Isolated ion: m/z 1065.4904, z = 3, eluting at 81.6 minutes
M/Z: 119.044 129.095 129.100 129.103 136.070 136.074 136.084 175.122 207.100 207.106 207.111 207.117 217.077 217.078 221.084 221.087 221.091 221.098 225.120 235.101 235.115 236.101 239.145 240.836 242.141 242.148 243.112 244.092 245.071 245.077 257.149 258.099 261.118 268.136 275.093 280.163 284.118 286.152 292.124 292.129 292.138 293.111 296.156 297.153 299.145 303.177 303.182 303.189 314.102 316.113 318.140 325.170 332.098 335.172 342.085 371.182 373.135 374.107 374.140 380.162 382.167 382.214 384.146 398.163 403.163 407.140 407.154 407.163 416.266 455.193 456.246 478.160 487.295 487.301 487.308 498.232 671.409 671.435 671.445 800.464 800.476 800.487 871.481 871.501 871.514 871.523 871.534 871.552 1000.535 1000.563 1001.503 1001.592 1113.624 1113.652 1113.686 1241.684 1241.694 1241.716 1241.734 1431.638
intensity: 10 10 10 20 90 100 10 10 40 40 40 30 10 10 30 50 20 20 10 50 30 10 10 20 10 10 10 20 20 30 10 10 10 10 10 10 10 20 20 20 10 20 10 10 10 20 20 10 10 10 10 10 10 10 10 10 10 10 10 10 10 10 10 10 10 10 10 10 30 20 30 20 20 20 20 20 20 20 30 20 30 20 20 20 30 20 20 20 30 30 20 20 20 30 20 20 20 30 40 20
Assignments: {"175.122": "y1 +R", "303.177": "y2 +Q", "416.266": "y3 +L", "487.301": "y4 +A", "671.409": "y6 +AL", "800.464": "y7 +E", "871.501": "y8 +A", "1000.535": "y9 +E", "1113.624": "y10 +L", "1241.684": "y11 +Q", "455.193": "b4", "286.152": "y2-NH3", "1431.638": "y26-H3PO4^2", "380.162": "b3-H2O", "207.111": "a2", "244.092": "internal GAD", "292.129": "internal YGA", "316.113": "internal ADE", "373.135": "internal GADE", "407.154": "internal YGAD", "136.074": "Imm-Y"}
Putative peptide: AYYGADEEEAS[Phospho]DEEDAKQLEAEALALQR (fairly confident)
Modifications: phosphorylation on S11; Explained intensity: 25%; Bonds covered: 11 of 27; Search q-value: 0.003; Species: Chlamydomonas reinhardtii; Observed mass: 3193.449 Da; Order not shown by the fragments: A1-G4, A5-K17, A23-L24

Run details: Biological source: Chlamydomonas reinhardtii. Peptides were produced with trypsin as the protease. MS used: TripleTOF 5600.